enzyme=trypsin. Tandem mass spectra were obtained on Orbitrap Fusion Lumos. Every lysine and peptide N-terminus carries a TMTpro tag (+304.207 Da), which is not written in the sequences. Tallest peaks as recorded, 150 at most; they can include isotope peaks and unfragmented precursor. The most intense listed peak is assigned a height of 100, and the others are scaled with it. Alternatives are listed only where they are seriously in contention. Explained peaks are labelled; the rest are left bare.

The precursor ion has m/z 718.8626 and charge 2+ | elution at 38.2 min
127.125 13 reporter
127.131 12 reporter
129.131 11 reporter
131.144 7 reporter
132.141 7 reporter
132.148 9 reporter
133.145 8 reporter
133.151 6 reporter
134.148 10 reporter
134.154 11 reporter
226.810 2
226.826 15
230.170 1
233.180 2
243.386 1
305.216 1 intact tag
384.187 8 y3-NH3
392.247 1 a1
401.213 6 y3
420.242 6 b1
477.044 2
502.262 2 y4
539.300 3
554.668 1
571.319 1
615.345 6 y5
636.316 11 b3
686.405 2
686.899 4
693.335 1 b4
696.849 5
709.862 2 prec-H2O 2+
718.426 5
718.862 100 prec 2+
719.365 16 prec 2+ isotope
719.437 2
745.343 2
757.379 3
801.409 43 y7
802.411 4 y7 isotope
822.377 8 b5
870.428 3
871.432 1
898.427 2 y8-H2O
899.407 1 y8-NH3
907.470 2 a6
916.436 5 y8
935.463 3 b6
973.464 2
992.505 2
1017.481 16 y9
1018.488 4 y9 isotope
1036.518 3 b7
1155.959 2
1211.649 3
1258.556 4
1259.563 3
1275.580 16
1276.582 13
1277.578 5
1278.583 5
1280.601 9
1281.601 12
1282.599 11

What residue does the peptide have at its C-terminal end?
R (arginine).

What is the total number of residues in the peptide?
10 amino acid residues.

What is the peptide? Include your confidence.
{"DTN(+0.98)GELTPER": "99%"}

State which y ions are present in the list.
y3, y4, y5, y7, y8 and y9.